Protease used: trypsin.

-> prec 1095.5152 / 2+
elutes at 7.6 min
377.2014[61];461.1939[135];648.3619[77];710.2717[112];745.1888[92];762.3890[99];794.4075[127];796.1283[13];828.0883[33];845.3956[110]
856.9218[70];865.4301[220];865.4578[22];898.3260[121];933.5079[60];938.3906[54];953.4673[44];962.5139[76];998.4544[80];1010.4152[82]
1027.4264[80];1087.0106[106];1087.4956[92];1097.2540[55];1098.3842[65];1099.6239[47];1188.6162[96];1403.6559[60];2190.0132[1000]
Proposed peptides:
- TEETPNDNTANAGINASITEK - 90%
Mods: none
Monoisotopic mass: 2189.0084 Da
Protein match: Polyadenylate-binding protein (PABP, A0A0Z0AZG6)
Position in protein: 338-358
Protein's organism: Plasmodium berghei
Order not shown by the fragments: T1-T4, P5-T9, A10-I14, A16-I18, T19-K21
Peak annotations: parent at 2190.0132; y17++ at 865.4301; b4 at 461.1939; parent-NH3++ at 1087.0106; y7 at 762.3890; y12 at 1188.6162; y6 at 648.3619; y17-NH3++ at 856.9218; y3 at 377.2014